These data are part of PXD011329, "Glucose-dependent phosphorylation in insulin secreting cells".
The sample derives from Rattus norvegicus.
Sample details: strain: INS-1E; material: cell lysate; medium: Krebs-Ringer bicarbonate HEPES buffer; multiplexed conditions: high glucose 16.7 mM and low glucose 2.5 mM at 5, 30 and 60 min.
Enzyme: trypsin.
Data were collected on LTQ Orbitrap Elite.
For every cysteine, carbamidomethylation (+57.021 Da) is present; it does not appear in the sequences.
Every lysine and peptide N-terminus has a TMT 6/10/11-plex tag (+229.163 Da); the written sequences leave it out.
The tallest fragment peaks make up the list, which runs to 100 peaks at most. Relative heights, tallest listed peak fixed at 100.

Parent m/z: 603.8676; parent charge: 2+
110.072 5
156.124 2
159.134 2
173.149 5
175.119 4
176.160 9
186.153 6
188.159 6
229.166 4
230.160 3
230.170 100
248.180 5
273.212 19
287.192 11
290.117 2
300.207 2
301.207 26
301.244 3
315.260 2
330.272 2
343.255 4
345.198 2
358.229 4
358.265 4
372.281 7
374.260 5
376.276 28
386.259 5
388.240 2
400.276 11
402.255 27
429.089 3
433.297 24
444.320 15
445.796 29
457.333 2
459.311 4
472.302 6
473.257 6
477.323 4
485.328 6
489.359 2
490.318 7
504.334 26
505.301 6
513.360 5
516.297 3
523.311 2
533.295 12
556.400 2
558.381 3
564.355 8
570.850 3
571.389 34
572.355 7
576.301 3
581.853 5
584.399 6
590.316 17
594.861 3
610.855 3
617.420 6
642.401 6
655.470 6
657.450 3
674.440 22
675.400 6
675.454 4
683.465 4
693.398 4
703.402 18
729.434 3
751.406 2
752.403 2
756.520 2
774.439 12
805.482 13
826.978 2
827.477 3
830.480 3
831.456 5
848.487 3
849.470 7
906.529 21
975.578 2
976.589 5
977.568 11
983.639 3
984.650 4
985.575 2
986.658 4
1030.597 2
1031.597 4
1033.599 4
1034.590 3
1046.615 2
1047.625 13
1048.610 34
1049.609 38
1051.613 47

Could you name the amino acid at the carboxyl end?
Lysine, written K.

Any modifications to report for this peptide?
None.

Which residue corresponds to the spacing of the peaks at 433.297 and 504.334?
Peak-to-peak difference 71.037; matches alanine (A), residue mass 71.037.

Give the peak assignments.
376.276 y_1 | 433.297 y_2 | 504.334 y_3 | 617.420 y_4 | 674.440 y_5 | 805.482 y_6 | 906.529 y_7 | 301.207 b_1 | 402.255 b_2 | 533.295 b_3 | 590.316 b_4 | 703.402 b_5 | 774.439 b_6 | 831.456 b_7 | 358.265 y_1-H2O | 273.212 a_1 | 374.260 a_2 | 505.301 a_3 | 594.861 precursor-H2O++ | 290.117 internal TMG | 230.170 cleaved tag

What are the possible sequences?
* ATMGLAGK	secure

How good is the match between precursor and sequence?
Calculation gives m/z 603.8677, hence an error of -0.1 ppm.

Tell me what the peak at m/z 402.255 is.
m/z 402.255 is identified as b_2, representing the first 2 residues (AT), charge 1+.

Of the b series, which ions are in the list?
b1, b2, b3, b4, b5, b6 and b7.

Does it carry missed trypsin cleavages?
None.